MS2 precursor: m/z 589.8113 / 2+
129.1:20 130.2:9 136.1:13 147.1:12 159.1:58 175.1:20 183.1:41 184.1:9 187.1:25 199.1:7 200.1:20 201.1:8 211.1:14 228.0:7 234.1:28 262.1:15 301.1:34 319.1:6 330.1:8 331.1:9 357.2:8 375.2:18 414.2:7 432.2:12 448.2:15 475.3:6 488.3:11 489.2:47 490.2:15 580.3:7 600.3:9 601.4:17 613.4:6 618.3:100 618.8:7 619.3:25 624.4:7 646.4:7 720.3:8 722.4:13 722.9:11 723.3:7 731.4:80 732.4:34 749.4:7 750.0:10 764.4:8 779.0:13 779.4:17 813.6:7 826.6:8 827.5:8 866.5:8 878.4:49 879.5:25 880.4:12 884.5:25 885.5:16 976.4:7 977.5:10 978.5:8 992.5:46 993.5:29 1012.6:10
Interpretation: SVNFIEGGSIR 99%
Calculated mass: 1177.6091 Da; Share of listed intensity explained: 55%; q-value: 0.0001; From protein: Polyketide cyclase/dehydrase (Tery_4407, Q10WH9); Residues: 53-63; Species: Trichodesmium erythraeum; Observed mass: 1177.608 Da; Residues whose order the peaks leave open: S1-V2, S9-I10
Ions assigned:
y1	175.1
y3	375.2
y4	432.2
y5	489.2
y6	618.3
y7	731.4
y8	878.4
y9	992.5
b2	187.1
b3	301.1
b4	448.2
y4-H2O	414.2
y6-H2O	600.3
a2	159.1
a10	976.4
y3-H2O or y7-H2O^2+	357.2
y5 isotope	490.2
y7 isotope	732.4
y8 isotope	879.5
y9 isotope	993.5

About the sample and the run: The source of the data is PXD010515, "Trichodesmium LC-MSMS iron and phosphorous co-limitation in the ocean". Taxon: Trichodesmium erythraeum IMS101. Conditions of this sample: strain: IMS101. Cleaved with trypsin. Instrument for these spectra: Orbitrap Fusion. Fragment masses are of low resolution, good to about 0.5 m/z.